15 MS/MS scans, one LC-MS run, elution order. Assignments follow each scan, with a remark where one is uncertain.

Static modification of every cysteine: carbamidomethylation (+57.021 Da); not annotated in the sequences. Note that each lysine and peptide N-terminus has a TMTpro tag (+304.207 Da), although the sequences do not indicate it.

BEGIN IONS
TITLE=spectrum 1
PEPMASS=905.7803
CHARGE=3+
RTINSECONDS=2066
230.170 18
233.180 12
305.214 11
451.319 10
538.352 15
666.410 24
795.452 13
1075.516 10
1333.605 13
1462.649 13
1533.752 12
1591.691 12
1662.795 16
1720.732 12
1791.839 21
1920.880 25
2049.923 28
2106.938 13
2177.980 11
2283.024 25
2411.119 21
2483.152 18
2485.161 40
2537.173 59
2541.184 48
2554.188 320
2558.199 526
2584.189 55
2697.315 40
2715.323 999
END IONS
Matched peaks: 305.21 [intact tag]; 451.32 [y1]; 538.35 [y2]; 666.41 [y4]; 795.45 [y5]; 1075.52 [y7]; 1333.61 [y9]; 1462.65 [y10]; 1591.69 [y11]; 1720.73 [y12]; 1791.84 [b9]; 1920.88 [b10]; 2049.92 [b11]; 2106.94 [b12]; 2177.98 [b13]; 2715.32 [p]
Call: KEEEEEEEEEEGASK plus a sodium ion in place of a proton (+21.982 Da), site not determined
Reliability: low
Other possibilities: none close

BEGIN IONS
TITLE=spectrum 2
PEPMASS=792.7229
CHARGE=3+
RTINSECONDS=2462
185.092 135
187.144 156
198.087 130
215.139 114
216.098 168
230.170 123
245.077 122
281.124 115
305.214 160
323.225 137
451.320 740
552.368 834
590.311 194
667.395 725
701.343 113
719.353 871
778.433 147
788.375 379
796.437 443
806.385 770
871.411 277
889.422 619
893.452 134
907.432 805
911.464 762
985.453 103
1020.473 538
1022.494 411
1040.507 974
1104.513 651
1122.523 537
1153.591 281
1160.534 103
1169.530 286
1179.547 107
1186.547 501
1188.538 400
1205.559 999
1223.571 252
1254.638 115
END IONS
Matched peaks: 187.14 [internal-TI-CO]; 198.09 [internal-TN-H2O]; 215.14 [internal-TI]; 216.10 [internal-TN]; 245.08 [internal-ED]; 305.21 [intact tag]; 451.32 [y1]; 552.37 [y2]; 590.31 [b3-H2O]; 667.40 [y3]; 701.34 [b4-H2O]; 719.35 [b4]; 778.43 [y4-H2O]; 788.38 [b5-H2O]; 796.44 [y4]; 806.39 [b5]; 889.42 [b6-H2O]; 893.45 [y5-H2O]; 907.43 [b6]; 911.46 [y5]; 1022.49 [y6-H2O]; 1040.51 [y6]; 1104.51 [b8-H2O]; 1122.52 [b8]; 1153.59 [y7]; 1205.56 [b9-H2O]; 1223.57 [b9]; 1254.64 [y8]
Call: ESSE(-18.01)STNTTIEDEDTK
Reliability: very low
Other possibilities: ES(-18.01)SESTNTTIEDEDTK (very low); ESS(-18.01)ESTNTTIEDEDTK (very low); E(-18.01)SSESTNTTIEDEDTK (very low)
Too few site-determining ions to place the modification firmly.

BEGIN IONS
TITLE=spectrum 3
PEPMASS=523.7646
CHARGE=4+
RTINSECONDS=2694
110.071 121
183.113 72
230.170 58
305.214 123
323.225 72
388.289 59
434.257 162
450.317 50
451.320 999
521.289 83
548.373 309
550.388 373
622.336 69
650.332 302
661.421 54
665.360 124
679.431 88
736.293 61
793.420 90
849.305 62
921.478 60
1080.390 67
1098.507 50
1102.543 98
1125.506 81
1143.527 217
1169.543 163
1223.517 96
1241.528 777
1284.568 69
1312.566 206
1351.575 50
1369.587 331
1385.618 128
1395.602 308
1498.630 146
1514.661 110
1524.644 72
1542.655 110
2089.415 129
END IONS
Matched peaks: 305.21 [intact tag]; 434.26 [b1]; 451.32 [y1]; 521.29 [b2]; 550.39 [y2]; 661.42 [y3-H2O]; 679.43 [y3]; 1223.52 [b9-H2O]; 1241.53 [b9]; 1284.57 [a10]; 1312.57 [b10]; 1395.60 [b11-H2O]; 1514.66 [a12]; 1524.64 [b12-H2O]; 1542.66 [b12]
Call: ESEPQAAADATEVK, carrying a calcium ion in place of two protons (+37.947 Da) at an undetermined site
Reliability: high
Other possibilities: none close

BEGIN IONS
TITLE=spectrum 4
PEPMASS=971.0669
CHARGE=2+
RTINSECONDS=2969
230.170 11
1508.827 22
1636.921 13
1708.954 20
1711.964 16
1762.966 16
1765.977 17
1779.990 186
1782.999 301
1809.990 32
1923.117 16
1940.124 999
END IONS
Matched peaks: none
Call: AKAEEMLSK with a sodium ion in place of a proton (+21.982 Da); the site is not settled
Reliability: low
Other possibilities: none close

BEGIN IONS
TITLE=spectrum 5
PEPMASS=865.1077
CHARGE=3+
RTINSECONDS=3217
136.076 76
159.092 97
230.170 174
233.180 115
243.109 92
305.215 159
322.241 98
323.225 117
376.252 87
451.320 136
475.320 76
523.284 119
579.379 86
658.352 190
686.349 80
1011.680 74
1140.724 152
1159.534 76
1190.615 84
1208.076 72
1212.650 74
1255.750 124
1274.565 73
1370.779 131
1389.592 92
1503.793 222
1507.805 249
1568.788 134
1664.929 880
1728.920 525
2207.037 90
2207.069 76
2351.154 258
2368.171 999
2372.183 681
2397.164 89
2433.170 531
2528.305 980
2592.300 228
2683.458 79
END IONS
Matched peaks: 136.08 [immonium Y]; 159.09 [immonium W]; 305.22 [intact tag]; 451.32 [y1]; 523.28 [b1]; 579.38 [y2]; 658.35 [a2]; 686.35 [b2]; 1011.68 [y3]; 1140.72 [y4]; 1159.53 [b6-CH4SO]; 1255.75 [y5]; 1274.57 [b7-CH4SO]; 1370.78 [y6]; 1389.59 [b8-CH4SO]
Call: W(+31.99)YM(+15.99)QFDDDEKQK
Reliability: low
Other possibilities: none close

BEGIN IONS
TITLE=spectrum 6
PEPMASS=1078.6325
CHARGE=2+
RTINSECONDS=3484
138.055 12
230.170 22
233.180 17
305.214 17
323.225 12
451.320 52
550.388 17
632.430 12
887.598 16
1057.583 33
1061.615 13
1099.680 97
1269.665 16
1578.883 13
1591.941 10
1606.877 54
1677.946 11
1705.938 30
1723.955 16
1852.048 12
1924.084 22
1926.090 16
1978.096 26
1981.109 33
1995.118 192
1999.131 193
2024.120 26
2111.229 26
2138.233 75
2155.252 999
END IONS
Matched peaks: 305.21 [intact tag]; 451.32 [y1]; 550.39 [y2]; 632.43 [b3]; 887.60 [b5]; 1057.58 [y6]; 1099.68 [b7]; 1269.67 [y8]; 1578.88 [a11]; 1606.88 [b11]; 1677.95 [a12]; 1705.94 [b12]
Call: TLIVRPDNTYEVK
Reliability: high
Other possibilities: none close

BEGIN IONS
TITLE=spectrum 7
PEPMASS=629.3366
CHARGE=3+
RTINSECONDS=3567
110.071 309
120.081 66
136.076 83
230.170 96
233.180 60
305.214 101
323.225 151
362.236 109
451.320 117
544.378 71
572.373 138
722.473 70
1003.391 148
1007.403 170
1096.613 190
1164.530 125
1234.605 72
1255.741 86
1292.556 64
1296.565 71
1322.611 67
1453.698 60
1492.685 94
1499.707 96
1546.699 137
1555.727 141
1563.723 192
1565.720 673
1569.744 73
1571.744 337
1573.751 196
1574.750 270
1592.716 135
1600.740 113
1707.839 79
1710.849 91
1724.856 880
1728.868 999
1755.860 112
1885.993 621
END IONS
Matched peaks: 120.08 [immonium F]; 305.21 [intact tag]; 451.32 [y1]; 722.47 [y4]; 1164.53 [b8]; 1234.61 [y9]; 1322.61 [b10]; 1885.99 [p]
Call: TFVSGACDASIK with a sodium ion in place of a proton (+21.982 Da); the site is not settled
Reliability: low
Other possibilities: none close

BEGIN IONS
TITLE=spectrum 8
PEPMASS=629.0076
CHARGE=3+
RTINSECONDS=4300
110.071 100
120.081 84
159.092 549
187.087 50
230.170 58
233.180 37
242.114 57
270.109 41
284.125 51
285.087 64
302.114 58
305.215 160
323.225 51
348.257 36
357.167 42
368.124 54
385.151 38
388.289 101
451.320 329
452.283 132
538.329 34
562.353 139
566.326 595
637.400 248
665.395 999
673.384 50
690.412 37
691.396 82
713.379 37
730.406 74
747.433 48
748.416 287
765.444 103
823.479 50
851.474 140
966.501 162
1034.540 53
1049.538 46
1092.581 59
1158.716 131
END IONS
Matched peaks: 120.08 [immonium F]; 159.09 [immonium W]; 302.11 [internal-WD]; 305.22 [intact tag]; 451.32 [y1]; 452.28 [b1]; 538.33 [a2]; 562.35 [y2]; 566.33 [b2]; 637.40 [a3]; 665.40 [b3]; 673.38 [y3-NH3]; 690.41 [y3]; 730.41 [y4-NH3]; 747.43 [y4]; 823.48 [a4]; 851.47 [b4]; 966.50 [b5]; 1034.54 [y7]; 1049.54 [b6-H2O]
Call: FNVWDTAGQE(-18.01)K
Reliability: moderate
Other possibilities: FNVWDT(-18.01)AGQEK (very low)
Too few site-determining ions to place the modification firmly.

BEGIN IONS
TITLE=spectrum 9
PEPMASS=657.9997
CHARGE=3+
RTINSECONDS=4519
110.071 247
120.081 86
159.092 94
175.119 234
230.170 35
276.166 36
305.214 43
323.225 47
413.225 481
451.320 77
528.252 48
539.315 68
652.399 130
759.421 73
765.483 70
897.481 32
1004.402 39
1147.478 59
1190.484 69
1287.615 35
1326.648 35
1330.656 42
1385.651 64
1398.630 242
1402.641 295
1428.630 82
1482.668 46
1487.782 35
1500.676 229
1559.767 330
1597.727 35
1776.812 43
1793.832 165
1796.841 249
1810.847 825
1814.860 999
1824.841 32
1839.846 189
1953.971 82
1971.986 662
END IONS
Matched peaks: 110.07 [immonium H]; 120.08 [immonium F]; 159.09 [immonium W]; 175.12 [y1]; 276.17 [y2]; 305.21 [intact tag]; 413.23 [y3]; 528.25 [y4]; 539.32 [b2]; 652.40 [b3]; 765.48 [b4]; 1004.40 [y8-NH3]; 1190.48 [y9-NH3]; 1559.77 [b10]; 1971.99 [p]
Call: SFLIWVNEEDHTR with a sodium ion in place of a proton (+21.982 Da); the site is not settled
Reliability: high
Other possibilities: none close

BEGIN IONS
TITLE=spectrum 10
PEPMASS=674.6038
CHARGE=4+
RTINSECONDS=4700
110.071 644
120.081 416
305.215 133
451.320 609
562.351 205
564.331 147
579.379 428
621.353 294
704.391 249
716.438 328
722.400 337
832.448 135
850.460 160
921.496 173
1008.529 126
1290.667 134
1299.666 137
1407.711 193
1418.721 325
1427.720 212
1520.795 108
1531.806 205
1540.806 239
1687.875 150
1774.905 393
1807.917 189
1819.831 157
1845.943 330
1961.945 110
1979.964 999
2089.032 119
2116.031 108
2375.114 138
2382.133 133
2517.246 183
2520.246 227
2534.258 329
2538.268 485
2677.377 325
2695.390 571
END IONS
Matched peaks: 110.07 [immonium H]; 120.08 [immonium F]; 305.22 [intact tag]; 451.32 [y1]; 562.35 [y2-NH3]; 564.33 [b3]; 579.38 [y2]; 621.35 [b4]; 704.39 [b5-H2O]; 716.44 [y3]; 722.40 [b5]; 832.45 [b6-H2O]; 850.46 [b6]; 921.50 [b7]; 1008.53 [b8]; 1299.67 [y8]; 1427.72 [y9]; 1540.81 [y10]; 1687.88 [y11]; 1774.91 [y12]; 1807.92 [b14]; 1845.94 [y13]; 1961.95 [b16-H2O]; 1979.96 [b16]; 2695.39 [p]
Call: GTTGTQASFLQLFEGDHQK, carrying a sodium ion in place of a proton (+21.982 Da) at an undetermined site
Reliability: high
Other possibilities: none close

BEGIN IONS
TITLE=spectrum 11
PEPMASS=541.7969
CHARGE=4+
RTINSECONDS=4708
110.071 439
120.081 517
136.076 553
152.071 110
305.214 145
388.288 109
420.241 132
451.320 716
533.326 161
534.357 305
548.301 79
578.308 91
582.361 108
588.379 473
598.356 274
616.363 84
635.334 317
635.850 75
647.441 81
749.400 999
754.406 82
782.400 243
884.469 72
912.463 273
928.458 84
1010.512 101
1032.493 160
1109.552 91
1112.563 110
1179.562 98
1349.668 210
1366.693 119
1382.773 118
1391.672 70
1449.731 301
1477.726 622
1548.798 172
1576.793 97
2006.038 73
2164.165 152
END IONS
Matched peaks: 110.07 [immonium H]; 120.08 [immonium F]; 305.21 [intact tag]; 451.32 [y1]; 578.31 [b3]; 588.38 [y2]; 635.33 [b4]; 754.41 [a5]; 782.40 [b5]; 1032.49 [b7]; 1179.56 [b8]; 1349.67 [b10]; 1382.77 [y9]; 1449.73 [a11]; 1477.73 [b11]; 1548.80 [a12]; 1576.79 [b12]; 2164.17 [p]
Call: SGEGFIDFIGQVHK + a sodium ion in place of a proton (+21.982 Da) (site open)
Reliability: high
Other possibilities: none close

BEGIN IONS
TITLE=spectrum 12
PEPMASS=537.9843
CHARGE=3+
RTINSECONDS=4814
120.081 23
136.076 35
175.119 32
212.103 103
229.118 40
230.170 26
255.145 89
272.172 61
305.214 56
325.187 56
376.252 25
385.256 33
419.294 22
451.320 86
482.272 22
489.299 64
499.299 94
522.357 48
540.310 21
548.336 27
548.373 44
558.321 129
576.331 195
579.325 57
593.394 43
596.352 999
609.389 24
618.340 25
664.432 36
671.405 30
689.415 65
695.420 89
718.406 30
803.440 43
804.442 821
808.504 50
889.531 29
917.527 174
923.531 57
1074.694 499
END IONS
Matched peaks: 175.12 [y1]; 212.10 [internal-PN]; 229.12 [internal-LD]; 255.15 [y2-NH3]; 272.17 [y2]; 305.21 [intact tag]; 325.19 [internal-PNL]; 385.26 [y3]; 482.27 [y4-NH3]; 489.30 [b2]; 499.30 [y4]; 548.34 [a3]; 558.32 [b3-H2O]; 576.33 [b3]; 579.33 [y5-NH3]; 596.35 [y5]; 671.41 [b4-H2O]; 689.42 [b4]; 695.42 [y6]; 804.44 [b5]; 808.50 [y7]; 889.53 [a6]; 917.53 [b6]; 923.53 [y8]
Call: PSSLDLVPNLPR
Reliability: very high
Other possibilities: none close

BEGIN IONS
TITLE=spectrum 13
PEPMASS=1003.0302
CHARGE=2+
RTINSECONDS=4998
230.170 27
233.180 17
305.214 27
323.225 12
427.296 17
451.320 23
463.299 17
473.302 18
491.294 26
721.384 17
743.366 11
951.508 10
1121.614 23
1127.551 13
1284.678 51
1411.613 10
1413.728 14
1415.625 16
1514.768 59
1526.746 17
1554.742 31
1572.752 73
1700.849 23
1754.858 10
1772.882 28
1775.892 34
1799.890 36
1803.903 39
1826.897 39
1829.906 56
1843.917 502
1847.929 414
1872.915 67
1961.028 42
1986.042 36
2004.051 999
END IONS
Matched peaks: 305.21 [intact tag]; 451.32 [y1]; 463.30 [a1]; 491.29 [b1]; 721.38 [b3]; 951.51 [y5]; 1121.61 [y7]; 1284.68 [y8]; 1413.73 [y9]; 1514.77 [y10]; 1526.75 [a10]; 1554.74 [b10]
Call: WTEYGLTFTEK, carrying a sodium ion in place of a proton (+21.982 Da) at an undetermined site
Reliability: low
Other possibilities: none close

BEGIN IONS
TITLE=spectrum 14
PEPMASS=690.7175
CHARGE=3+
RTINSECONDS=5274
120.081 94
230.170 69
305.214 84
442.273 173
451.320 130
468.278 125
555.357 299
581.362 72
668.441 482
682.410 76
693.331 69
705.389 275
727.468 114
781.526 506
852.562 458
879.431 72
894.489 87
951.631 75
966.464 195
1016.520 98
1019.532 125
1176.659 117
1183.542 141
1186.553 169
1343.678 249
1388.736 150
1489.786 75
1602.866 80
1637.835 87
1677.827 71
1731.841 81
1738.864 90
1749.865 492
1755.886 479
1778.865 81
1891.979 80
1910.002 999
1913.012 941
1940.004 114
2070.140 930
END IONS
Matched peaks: none
Call: no reliable match

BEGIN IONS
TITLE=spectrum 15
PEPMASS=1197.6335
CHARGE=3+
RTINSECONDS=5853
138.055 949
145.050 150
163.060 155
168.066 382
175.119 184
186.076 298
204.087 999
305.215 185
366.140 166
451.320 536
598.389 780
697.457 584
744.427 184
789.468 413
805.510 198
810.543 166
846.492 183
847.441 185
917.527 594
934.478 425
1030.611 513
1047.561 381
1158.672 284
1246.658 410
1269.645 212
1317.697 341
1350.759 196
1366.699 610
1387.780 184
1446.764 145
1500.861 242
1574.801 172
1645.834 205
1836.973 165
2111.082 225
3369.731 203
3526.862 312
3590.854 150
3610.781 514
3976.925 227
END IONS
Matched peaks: 175.12 [y1]; 305.22 [intact tag]; 789.47 [b4]; 846.49 [b5]; 847.44 [y7]; 917.53 [b6]; 934.48 [y8]; 1030.61 [b7]; 1047.56 [y9]; 1158.67 [b8]; 1246.66 [y11]; 1317.70 [y12]; 1387.78 [b10]; 1500.86 [b11]; 1574.80 [y14]; 1645.83 [y15]
Call: EELIGALQTQLSQTQAEQAAQLSSMQQVVR isolated at M+1
Reliability: very high
Other possibilities: none close

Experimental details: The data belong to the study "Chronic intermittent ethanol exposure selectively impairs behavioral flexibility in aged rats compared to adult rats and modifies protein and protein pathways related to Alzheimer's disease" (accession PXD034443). Sample species: Rattus norvegicus. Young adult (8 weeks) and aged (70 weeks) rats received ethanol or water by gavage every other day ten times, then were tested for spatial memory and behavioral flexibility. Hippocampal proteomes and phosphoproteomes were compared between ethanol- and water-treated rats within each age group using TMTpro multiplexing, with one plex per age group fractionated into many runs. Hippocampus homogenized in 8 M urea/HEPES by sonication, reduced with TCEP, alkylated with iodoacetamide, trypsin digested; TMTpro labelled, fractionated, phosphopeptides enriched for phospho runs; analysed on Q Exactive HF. Experimental condition: material: hippocampus; time: aged (70 weeks old at start); tmt mix: ethanol gavage and water gavage rats; fraction: 8. Protease: trypsin. Source instrument: Q Exactive HF.